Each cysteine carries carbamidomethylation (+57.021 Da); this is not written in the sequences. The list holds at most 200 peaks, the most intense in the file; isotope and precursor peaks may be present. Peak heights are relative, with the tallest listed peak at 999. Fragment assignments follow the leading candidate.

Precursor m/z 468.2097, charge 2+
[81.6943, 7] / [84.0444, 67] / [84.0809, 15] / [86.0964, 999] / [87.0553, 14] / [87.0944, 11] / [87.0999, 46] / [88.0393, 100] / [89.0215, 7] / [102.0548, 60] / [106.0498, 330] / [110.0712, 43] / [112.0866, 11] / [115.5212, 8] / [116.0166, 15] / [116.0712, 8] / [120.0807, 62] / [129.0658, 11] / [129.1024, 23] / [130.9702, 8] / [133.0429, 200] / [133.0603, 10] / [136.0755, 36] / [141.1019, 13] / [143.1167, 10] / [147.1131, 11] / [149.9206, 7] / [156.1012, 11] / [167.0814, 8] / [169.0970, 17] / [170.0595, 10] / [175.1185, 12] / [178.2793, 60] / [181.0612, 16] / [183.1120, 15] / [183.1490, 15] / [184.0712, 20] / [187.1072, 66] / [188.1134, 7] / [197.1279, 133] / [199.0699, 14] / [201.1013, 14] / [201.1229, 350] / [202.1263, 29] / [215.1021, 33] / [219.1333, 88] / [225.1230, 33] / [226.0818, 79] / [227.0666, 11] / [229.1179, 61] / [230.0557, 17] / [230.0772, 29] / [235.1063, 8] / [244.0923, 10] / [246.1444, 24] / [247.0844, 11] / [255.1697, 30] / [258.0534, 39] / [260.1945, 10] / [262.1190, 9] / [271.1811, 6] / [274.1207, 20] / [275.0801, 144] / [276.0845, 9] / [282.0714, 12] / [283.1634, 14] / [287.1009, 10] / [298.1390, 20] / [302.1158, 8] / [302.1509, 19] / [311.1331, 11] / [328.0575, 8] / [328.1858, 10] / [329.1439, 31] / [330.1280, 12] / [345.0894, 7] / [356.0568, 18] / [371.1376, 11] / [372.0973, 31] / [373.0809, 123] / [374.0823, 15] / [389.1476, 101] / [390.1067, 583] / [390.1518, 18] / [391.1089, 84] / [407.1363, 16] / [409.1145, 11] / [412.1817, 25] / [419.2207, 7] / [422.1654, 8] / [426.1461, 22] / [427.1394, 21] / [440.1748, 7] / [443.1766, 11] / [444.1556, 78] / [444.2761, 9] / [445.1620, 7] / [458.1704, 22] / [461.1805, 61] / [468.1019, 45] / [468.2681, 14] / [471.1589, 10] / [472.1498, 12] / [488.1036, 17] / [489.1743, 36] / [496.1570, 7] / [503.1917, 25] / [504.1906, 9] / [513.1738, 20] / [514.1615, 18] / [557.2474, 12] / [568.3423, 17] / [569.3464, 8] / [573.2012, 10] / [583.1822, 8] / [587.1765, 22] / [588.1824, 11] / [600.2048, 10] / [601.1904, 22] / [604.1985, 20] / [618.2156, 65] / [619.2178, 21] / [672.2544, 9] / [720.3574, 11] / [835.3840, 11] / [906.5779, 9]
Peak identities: 106.0498 is y1 +S, 219.1333 is y2 +L, 229.1179 is b2 +DI, 389.1476 is b3 +C, 503.1917 is b4 +N, 618.2156 is b5 +D, 371.1376 is b3-H2O, 600.2048 is b5-H2O, 601.1904 is b5-NH3, 88.0393 is a1, 201.1229 is a2, 187.1072 is int(DV-CO), 215.1021 is int(DV), 230.0772 is int(ND), 247.0844 is int(CN-CO), 274.1207 is int(IC), 275.0801 is int(CN), 328.1858 is int(DVL), 329.1439 is int(NDV), 390.1067 is int(CND), 489.1743 is int(CNDV), 86.0964 is immonium L/I, 87.0553 is immonium N, 133.0429 is immonium C(cam), 87.0999 is immonium L/I 13C, 202.1263 is a2 13C, 276.0845 is int(CN) 13C, 390.1518 is b3 13C, 391.1089 is int(CND) 13C, 504.1906 is b4 13C, 619.2178 is b5 13C
Sequence: DICNDVLS
How sure: very high, 98%
Theoretical neutral mass: 934.4066 Da
Error: -1.9 ppm
Matched intensity: 64%
Cleavages seen: 6 of 7
Source protein: 14-3-3 protein zeta/delta (YWHAZ, P63104)
Specificity: one end was not made by the enzyme
Order not fixed by the main ion series: D1-I2

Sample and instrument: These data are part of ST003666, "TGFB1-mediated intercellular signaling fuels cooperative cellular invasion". The biological material was derived from Homo sapiens. Conditions of this sample: material: conditioned medium; strain: follower subpopulation. Proteins were proteolysed with trypsin. Spectra were acquired by HCD fragmentation; the instrument was Thermo Orbitrap Fusion Lumos Tribrid.